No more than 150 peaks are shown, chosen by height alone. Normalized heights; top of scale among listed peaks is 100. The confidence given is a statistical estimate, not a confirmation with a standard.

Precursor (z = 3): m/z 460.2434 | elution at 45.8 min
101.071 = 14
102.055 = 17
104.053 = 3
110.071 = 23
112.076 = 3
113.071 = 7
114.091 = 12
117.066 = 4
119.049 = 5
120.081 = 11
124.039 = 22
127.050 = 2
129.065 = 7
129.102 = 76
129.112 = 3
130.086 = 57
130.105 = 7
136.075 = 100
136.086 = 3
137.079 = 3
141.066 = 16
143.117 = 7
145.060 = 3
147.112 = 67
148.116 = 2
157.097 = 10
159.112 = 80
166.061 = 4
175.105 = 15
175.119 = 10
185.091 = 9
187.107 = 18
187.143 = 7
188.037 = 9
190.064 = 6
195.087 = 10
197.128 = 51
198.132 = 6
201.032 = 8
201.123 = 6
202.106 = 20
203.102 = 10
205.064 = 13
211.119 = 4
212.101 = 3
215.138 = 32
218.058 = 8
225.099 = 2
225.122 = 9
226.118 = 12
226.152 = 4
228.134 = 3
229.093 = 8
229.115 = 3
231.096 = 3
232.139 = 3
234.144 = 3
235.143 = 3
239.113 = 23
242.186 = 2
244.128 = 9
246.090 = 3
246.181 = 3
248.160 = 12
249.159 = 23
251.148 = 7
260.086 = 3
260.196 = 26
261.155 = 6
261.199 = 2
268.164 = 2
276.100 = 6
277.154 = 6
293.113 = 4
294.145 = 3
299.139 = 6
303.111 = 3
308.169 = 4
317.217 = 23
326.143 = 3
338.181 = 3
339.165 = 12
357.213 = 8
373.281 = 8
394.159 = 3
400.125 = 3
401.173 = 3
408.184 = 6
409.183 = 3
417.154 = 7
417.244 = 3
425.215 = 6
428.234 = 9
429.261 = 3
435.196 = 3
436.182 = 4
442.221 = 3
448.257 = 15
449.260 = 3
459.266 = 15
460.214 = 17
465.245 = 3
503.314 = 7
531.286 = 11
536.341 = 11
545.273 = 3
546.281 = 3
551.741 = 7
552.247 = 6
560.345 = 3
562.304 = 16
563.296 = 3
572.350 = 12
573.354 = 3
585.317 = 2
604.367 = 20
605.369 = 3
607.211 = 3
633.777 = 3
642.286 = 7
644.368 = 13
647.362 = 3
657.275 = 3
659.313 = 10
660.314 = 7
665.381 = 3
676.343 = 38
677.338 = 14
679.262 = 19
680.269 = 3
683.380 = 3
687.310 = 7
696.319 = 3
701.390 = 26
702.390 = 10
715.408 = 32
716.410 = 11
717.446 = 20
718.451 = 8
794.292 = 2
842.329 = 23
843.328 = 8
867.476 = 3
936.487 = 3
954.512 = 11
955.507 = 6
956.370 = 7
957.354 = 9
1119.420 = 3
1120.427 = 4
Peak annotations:
y(1): 147.11
y(2): 260.20
y(3): 373.28
y(3)++: 187.14
y(4): 536.34
y(5): 665.38
y(7): 867.48
y(8): 954.51
b(2): 187.11
b(4): 425.22
y(1)-H2O: 129.10
y(1)-NH3: 130.09
y(2)-H2O: 242.19
a(2): 159.11
internal THS: 326.14
internal VTH: 338.18
internal TEY: 394.16
imm(E): 102.06
imm(H): 110.07
imm(Y): 136.08
y(1)-H2O M+1: 130.11
imm(Y) M+1: 137.08
y(1) M+1: 148.12
y(2) M+1: 261.20
y(8) M+1: 955.51
ID: SVTHSTTEYILK, probability 0.99
Elemental formula: C61H99N15O21
Mass error: -4.1 ppm
Backbone bonds with an ion: 8 of 11
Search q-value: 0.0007
From protein: MACPF domain-containing protein (MEDL_41642, A0A8S3TI81)
Location: 124-135

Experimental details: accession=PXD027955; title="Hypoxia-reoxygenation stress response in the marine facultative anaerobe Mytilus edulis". Material from Mytilus edulis was analysed. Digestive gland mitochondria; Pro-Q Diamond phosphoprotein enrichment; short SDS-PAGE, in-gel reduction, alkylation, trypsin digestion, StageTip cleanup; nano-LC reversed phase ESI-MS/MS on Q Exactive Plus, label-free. Sample details: material: digestive gland mitochondria; extract: phosphoprotein enrichment; treatment: hypoxia-reoxygenation (10 min anoxia, 15 min reoxygenation). Proteins were digested with trypsin.